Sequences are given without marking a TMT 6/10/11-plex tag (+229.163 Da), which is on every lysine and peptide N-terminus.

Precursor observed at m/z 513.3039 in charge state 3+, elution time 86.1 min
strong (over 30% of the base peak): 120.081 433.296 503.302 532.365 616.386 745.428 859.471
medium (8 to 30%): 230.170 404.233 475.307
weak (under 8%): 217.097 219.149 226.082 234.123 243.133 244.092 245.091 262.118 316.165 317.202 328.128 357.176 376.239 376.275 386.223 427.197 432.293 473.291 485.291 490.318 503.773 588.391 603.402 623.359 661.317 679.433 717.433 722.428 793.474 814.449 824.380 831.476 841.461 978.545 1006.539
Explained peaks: {"y1": 376.275, "y2": 433.296, "y3": 532.365, "y4": 679.433, "y5": 793.474, "b1": 317.202, "b2": 404.233, "b3": 503.302, "b4": 616.386, "b5": 745.428, "b6": 859.471, "b7": 1006.539, "b2-H2O": 386.223, "b3-H2O": 485.291, "b6-H2O": 841.461, "a2": 376.239, "a3": 475.307, "a4": 588.391, "a5": 717.433, "a6": 831.476, "a7": 978.545, "int EN-H2O": 226.082, "int NF-CO": 234.123, "int LE": 243.133, "int EN": 244.092, "int NF": 262.118, "int LEN": 357.176, "F immonium": 120.081, "cleaved tag": 230.170}
What it could be: {"SSVLENFVGK": "99%"}
Formula: C64[13C]8H118N14[15N]2O20
Calculated mass: 1536.8917 Da
Precursor error: -1.2 ppm
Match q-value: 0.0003
From protein: Dynamin (shi, P27619)
Residues: 40-49
Neutral mass: 1536.890 Da
Order not fixed by the main ion series: none

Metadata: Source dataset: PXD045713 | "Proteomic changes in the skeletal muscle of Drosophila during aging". Organism: Drosophila melanogaster. Sample details: run type: fraction series; strain: w1118; material: thorax (skeletal muscle), male; mixed conditions: age 1 week and 8 weeks; fraction: 4. The proteins were cleaved with trypsin. MS/MS on Orbitrap Fusion, fragmentation by HCD.